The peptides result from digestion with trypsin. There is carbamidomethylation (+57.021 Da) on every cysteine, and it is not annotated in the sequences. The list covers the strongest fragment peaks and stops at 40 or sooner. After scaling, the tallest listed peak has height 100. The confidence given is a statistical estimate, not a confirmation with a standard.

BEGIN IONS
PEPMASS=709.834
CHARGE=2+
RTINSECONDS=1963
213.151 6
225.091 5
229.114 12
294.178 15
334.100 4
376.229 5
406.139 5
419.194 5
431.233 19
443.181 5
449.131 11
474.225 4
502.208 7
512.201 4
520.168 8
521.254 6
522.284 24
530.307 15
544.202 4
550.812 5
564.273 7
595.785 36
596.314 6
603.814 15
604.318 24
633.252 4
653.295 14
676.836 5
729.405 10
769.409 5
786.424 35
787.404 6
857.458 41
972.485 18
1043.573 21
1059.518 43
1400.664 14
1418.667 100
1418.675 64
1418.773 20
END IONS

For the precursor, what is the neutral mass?
The neutral mass is 1417.653 Da, from (m/z − 1.00728) × 2.

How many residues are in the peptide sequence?
Peptide length = 13 residues.

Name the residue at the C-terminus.
Lysine (K)

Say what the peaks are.
- 294.18: y_2
- 431.23: y_3
- 530.31: y_4
- 729.41: y_6
- 786.42: y_7
- 857.46: y_8
- 972.49: y_9
- 1059.52: y_10
- 595.79: y_11++
- 653.30: y_12++
- 229.11: b_2
- 633.25: b_6
- 521.25: y_10-H2O++
- 544.20: b_5-H2O
- 1418.67: p
- 449.13: int DMSD

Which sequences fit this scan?
LDMSDAGAQVHFK (99%)